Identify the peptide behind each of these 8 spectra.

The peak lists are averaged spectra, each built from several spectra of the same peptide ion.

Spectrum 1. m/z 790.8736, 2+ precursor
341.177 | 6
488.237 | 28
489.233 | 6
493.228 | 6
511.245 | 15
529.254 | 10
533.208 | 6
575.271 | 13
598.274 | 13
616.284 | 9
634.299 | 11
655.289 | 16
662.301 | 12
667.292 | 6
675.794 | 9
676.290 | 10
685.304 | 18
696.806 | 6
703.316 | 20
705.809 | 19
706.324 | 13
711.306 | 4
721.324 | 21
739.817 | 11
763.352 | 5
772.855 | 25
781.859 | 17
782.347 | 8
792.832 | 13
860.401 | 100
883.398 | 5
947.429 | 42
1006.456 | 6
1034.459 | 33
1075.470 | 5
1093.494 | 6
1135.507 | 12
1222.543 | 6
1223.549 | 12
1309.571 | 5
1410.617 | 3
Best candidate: GITSSTSSPTSSPESR
Confidence: high
Theoretical neutral mass: 1579.7326 Da
Share of listed intensity explained: 72%
Backbone bonds with an ion: 11 of 15
Ions assigned:
341.177: b_4-H2O+
488.237: y_4+
489.233: y_4+ iso1
529.254: b_6-H2O+
575.271: y_5+
616.284: b_7-H2O+
634.299: b_7+
655.289: y_13++
662.301: y_6+
696.806: y_14-H2O++
703.316: b_8-H2O+
705.809: y_14++
721.324: b_8+
763.352: y_7+
781.859: precursor-H2O++
782.347: precursor-NH3++
860.401: y_8+
947.429: y_9+
1006.456: b_11+
1034.459: y_10+
1075.470: b_12-H2O+
1093.494: b_12+
1135.507: y_11+
1222.543: y_12+
1309.571: y_13+
1410.617: y_14+

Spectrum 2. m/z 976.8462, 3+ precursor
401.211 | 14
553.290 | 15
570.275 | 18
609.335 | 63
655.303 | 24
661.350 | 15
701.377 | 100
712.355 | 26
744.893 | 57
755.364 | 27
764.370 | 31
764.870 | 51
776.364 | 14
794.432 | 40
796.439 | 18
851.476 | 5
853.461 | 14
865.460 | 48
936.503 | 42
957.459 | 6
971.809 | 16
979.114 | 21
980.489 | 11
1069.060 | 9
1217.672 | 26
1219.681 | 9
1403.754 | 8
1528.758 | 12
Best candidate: ELGFTLDSIYSTISPSPIAAASLGQVYK
Confidence: fairly high
Theoretical neutral mass: 2927.5168 Da
Share of listed intensity explained: 54%
Backbone bonds with an ion: 8 of 27
Ions assigned:
609.335: y_12++
661.350: b_6+
701.377: y_14++
744.893: y_15++
776.364: b_7+
794.432: y_7+
865.460: y_8+
936.503: y_9+
1217.672: y_12+

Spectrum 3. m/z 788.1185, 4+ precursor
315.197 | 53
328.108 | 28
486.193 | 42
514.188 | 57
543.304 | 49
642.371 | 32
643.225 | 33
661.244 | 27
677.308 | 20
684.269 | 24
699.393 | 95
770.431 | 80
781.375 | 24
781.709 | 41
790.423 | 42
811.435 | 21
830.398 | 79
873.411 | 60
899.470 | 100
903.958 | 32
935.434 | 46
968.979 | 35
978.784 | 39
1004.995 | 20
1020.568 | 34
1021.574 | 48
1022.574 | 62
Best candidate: ESEWEFGYNAMADKHENLVEAGVIDPAK
Confidence: fairly high
Theoretical neutral mass: 3148.4448 Da
Share of listed intensity explained: 66%
Backbone bonds with an ion: 11 of 27
Ions assigned:
315.197: y_3+
328.108: b_3-H2O+
514.188: b_4-H2O+
543.304: y_5+
642.371: y_6+
643.225: b_5-H2O+
699.393: y_7+
770.431: y_8+
781.375: y_22+++
781.709: y_22+++ iso1
830.398: y_23+++
873.411: y_24+++
899.470: y_9+
935.434: y_25+++
968.979: y_18++

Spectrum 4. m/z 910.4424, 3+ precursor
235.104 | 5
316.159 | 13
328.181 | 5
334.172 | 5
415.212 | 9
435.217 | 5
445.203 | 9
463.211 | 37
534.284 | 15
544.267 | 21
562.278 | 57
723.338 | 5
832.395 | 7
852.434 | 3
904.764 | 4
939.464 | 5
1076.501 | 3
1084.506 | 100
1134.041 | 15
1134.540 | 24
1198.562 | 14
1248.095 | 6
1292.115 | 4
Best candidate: FSVEVPTSIIHEC[Carbamidomethyl]YQSTLQEYAK
Confidence: fairly high
Theoretical neutral mass: 2728.3054 Da
Share of listed intensity explained: 97%
Backbone bonds with an ion: 6 of 22
Ions assigned:
235.104: b_2+
316.159: b_3-H2O+
328.181: int VEV
334.172: b_3+
415.212: int SVEV
435.217: a_4+
445.203: b_4-H2O+
463.211: b_4+
534.284: a_5+
544.267: b_5-H2O+
562.278: b_5+
832.395: y_21+++
852.434: y_7+
904.764: precursor-NH3+++
939.464: y_8+
1084.506: y_18++
1134.041: y_19++
1134.540: y_19++ iso1
1198.562: y_20++
1248.095: y_21++

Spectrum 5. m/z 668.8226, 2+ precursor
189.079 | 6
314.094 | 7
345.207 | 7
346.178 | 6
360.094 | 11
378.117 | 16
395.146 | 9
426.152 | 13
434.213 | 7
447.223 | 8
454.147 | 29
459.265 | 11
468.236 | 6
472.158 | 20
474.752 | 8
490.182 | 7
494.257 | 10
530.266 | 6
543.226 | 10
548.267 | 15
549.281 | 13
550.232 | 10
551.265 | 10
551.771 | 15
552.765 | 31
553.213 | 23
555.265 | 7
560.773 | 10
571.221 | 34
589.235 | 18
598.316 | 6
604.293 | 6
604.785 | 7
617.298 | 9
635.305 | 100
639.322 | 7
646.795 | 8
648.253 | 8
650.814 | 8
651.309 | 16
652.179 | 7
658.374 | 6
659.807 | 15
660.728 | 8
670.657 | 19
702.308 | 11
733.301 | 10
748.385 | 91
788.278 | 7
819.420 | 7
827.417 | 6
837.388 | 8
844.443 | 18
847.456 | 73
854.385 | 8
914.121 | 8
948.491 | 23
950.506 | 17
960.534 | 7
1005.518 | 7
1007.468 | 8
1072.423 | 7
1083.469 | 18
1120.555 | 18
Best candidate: ESN[Deamidated]GTVLSTNWK
Confidence: high
Theoretical neutral mass: 1335.6307 Da
Share of listed intensity explained: 54%
Backbone bonds with an ion: 9 of 11
Ions assigned:
189.079: a_2+
314.094: b_3-H2O+
447.223: y_3+
472.158: b_5-H2O+
474.752: y_8++
490.182: b_5+
494.257: y_9-H2O++
530.266: y_4-H2O+
548.267: y_4+
551.771: y_10-H2O++
560.773: y_10++
571.221: b_6-H2O+
589.235: b_6+
604.293: y_11++
604.785: y_11++ iso1
617.298: y_5-H2O+
635.305: y_5+
659.807: precursor-H2O++
702.308: b_7+
748.385: y_6+
847.456: y_7+
948.491: y_8+
1005.518: y_9+
1120.555: y_10+

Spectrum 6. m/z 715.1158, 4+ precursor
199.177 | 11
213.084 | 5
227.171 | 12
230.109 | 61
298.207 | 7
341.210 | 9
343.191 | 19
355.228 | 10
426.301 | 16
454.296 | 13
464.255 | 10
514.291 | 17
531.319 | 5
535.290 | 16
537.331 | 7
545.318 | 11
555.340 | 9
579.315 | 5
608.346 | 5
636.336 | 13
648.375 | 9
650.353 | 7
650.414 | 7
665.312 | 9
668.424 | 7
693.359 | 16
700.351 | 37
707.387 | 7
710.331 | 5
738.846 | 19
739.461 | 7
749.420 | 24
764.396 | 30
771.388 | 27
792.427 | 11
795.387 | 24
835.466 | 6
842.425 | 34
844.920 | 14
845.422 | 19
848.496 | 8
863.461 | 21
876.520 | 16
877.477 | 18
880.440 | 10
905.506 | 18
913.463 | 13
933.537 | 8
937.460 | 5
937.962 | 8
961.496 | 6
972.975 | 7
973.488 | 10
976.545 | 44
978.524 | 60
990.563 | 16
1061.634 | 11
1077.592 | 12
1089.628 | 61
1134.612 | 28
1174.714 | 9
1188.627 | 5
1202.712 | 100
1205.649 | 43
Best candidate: GLPLC[Carbamidomethyl]HSVHAEQFLVANAAAAGEPELR
Confidence: fairly high
Theoretical neutral mass: 2856.4341 Da
Share of listed intensity explained: 23%
Backbone bonds with an ion: 11 of 26
Ions assigned:
514.291: y_4+
665.312: b_12++
700.351: y_6+
738.846: b_13++
771.388: y_7+
795.387: b_14++
842.425: y_8+
844.920: b_15++
845.422: b_15++ iso1
880.440: b_16++
913.463: y_9+
937.460: b_17++
937.962: b_17++ iso1
972.975: b_18++
973.488: b_18++ iso1

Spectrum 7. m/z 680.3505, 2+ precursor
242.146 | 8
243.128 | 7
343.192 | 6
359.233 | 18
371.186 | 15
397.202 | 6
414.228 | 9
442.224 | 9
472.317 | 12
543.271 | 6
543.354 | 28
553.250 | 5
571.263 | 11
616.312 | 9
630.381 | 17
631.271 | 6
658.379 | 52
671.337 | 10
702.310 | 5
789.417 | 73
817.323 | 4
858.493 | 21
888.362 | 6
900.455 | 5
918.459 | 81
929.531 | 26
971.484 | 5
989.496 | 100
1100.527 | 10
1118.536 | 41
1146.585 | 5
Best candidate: GALEAEMDAIIAR
Confidence: high
Theoretical neutral mass: 1358.6864 Da
Share of listed intensity explained: 87%
Backbone bonds with an ion: 9 of 12
Ions assigned:
242.146: b_3+
243.128: int LE
343.192: a_4+
359.233: y_3+
371.186: b_4+
414.228: a_5+
442.224: b_5+
472.317: y_4+
543.271: a_6+
543.354: y_5+
553.250: b_6-H2O+
571.263: b_6+
616.312: y_11++
658.379: y_6+
671.337: precursor-H2O++
702.310: b_7+
789.417: y_7+
817.323: b_8+
888.362: b_9+
900.455: y_8-H2O+
918.459: y_8+
971.484: y_9-H2O+
989.496: y_9+
1100.527: y_10-H2O+
1118.536: y_10+

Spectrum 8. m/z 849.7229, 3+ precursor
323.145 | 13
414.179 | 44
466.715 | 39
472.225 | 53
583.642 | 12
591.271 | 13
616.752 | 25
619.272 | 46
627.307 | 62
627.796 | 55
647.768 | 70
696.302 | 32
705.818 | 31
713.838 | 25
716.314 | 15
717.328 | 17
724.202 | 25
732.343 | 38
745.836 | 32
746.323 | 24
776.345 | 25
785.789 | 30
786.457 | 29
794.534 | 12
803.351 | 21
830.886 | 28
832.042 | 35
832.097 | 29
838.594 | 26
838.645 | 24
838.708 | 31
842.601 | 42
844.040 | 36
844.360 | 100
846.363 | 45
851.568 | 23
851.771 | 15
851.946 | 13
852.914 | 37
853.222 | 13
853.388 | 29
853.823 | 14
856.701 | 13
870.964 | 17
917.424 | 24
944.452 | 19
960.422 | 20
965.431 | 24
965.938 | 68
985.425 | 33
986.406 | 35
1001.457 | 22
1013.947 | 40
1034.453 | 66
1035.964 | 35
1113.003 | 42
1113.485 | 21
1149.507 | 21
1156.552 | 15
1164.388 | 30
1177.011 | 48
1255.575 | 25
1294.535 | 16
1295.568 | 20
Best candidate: GHGATGHVDQYGNPVGGVEHGTGGMR
Confidence: fairly high
Theoretical neutral mass: 2546.1469 Da
Share of listed intensity explained: 35%
Backbone bonds with an ion: 12 of 25
Ions assigned:
323.145: b_4+
414.179: y_8-NH3++
472.225: y_9++
627.307: y_13++
647.768: b_13++
696.302: b_14++
717.328: b_8+
745.836: b_15++
844.040: precursor-NH3+++
844.360: y_8+
960.422: b_10+
965.431: y_19++
985.425: b_20++
1013.947: b_21++
1113.003: y_22++
1156.552: y_12+
1177.011: y_24++
1294.535: b_13+

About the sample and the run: The sample originates from Zea mays. Precursors were fragmented using CID.